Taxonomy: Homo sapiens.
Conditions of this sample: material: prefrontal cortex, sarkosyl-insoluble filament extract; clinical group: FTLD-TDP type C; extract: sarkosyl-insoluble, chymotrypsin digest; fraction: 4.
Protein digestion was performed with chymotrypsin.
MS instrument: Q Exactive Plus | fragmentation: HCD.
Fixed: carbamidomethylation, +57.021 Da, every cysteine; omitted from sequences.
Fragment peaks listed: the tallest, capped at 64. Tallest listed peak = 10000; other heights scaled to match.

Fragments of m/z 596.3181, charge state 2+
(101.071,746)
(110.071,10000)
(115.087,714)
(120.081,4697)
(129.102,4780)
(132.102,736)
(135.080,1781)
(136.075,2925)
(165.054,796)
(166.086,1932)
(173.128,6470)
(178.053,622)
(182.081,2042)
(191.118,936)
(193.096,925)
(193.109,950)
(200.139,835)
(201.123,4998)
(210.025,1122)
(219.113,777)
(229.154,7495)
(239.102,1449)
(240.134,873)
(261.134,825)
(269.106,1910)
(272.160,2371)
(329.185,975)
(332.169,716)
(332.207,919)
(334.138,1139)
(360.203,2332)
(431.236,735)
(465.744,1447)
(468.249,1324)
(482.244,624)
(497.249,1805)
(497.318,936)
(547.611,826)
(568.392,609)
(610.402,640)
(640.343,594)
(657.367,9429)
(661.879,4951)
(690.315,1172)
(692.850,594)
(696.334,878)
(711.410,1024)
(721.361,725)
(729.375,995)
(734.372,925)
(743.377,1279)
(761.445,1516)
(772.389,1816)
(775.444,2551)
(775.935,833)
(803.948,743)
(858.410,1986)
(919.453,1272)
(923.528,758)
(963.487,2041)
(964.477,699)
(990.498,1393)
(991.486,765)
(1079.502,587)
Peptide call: HMVKPSPWPL
Certainty: 0.75
Precursor neutral mass: 1190.622 Da
Peak assignments:
ion	m/z
imm(H)	110.07
y2	229.15
b8	963.49
b2	269.11
y8	923.53
y1	132.10
b6-NH3²⁺	332.17
b8²⁺	482.24